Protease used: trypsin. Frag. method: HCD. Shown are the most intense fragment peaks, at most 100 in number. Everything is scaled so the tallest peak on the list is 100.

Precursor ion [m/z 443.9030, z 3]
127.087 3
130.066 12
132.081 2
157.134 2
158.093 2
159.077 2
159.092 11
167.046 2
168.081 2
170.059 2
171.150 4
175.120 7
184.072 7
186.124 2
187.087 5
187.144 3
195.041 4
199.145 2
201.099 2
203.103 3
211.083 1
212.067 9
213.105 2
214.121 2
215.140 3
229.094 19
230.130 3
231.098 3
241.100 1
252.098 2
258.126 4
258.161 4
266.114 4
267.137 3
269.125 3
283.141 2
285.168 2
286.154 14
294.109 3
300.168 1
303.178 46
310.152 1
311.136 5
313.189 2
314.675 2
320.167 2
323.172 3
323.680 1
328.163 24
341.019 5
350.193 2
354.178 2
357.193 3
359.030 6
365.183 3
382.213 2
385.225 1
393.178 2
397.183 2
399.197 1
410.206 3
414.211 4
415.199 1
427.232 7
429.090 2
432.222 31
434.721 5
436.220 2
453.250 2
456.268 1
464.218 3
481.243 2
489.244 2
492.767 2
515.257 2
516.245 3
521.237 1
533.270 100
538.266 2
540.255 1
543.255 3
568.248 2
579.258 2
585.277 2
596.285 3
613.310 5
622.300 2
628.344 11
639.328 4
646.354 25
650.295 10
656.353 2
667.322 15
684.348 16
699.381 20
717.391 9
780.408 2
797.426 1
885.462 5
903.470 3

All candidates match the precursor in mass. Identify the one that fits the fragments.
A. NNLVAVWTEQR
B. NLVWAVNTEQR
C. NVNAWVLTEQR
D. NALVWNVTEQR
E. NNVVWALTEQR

(E)
Matching the b and y ions to the spectrum gives 7 for A, 6 for B, 13 for C, 6 for D and 15 for E.

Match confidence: 99%
Ions assigned: 158.093 y1-NH3; 159.092 imm. W; 171.150 VV-CO internal; 175.120 y1; 186.124 NV-CO internal; 187.144 LT-CO internal; 199.145 VV internal; 201.099 a2; 203.103 TE-CO internal; 211.083 b2-H2O; 212.067 b2-NH3; 214.121 NV internal; 215.140 LT internal; 229.094 b2; 230.130 WA-CO internal; 231.098 TE internal; 258.126 WA internal; 267.137 y4 2+; 285.168 y2-H2O; 286.154 y2-NH3; 300.168 a3; 303.178 y2; 310.152 b3-H2O; 311.136 b3-NH3; 313.189 NVV internal; 314.675 y5-H2O 2+; 323.680 y5 2+; 328.163 b3; 350.193 y6-H2O 2+; 357.193 VWA internal; 385.225 VVW internal; 410.206 b4-NH3; 414.211 y3-H2O; 415.199 y3-NH3; 427.232 b4; 432.222 y3; 492.767 y8-H2O 2+; 515.257 y4-H2O; 516.245 y4-NH3; 533.270 y4; 596.285 b5-NH3; 613.310 b5; 628.344 y5-H2O; 646.354 y5; 656.353 a6; 667.322 b6-NH3; 684.348 b6; 699.381 y6-H2O; 717.391 y6; 780.408 b7-NH3; 797.426 b7; 885.462 y7-H2O; 903.470 y7